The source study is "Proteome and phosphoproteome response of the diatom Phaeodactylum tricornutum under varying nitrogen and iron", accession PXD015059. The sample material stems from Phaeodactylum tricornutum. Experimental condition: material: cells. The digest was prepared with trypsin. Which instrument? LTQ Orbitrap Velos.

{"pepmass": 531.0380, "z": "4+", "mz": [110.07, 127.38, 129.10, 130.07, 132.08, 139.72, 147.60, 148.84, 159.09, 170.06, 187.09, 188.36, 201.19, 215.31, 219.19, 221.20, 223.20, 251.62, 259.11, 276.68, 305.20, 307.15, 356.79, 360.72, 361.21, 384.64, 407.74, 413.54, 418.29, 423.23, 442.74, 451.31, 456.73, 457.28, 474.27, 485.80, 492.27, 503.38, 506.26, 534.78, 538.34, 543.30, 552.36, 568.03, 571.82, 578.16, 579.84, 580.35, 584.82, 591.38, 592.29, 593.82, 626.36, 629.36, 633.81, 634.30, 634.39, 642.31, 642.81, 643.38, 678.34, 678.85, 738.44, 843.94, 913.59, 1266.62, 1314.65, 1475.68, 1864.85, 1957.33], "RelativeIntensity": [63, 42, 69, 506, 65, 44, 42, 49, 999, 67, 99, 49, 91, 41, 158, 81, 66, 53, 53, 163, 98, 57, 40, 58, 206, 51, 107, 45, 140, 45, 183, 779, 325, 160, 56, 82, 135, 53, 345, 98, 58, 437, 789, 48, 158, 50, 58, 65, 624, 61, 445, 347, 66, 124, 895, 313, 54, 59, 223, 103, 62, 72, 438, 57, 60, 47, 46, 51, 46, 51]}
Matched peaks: y1+ = 451.31, y2+ = 552.36, y2++ = 276.68, y3+ = 738.44, b5++ = 456.73, b6++ = 506.26, b7++ = 534.78, b8++ = 592.29, b9++ = 642.81, y3-H2O++ = 360.72, y3-NH3++ = 361.21, b5-H3PO4++ = 407.74, b6-H3PO4++ = 457.28, b8-H3PO4++ = 543.30, b9-H3PO4++ = 593.82, b9-H2O++ = 633.81, b9-NH3++ = 634.30, Imm-W = 159.09
Peptide matches: {"(itraq8)-RGS(ph)NLVGDTVWTK(itraq8)": "99%"}
Mods: an iTRAQ 8-plex tag on the N-terminus, phosphorylation on S3 and an iTRAQ 8-plex tag on K13; Elemental formula: C76[13C]14H150N25[15N]2O29P; Precursor mass error: -0.6 ppm; Backbone bonds with an ion: 8 of 12; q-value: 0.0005; Source protein: Myosin G (C6JVY9); Position in protein: 691-703; Neutral mass: 2120.123 Da; Order taken from the database: R1-L5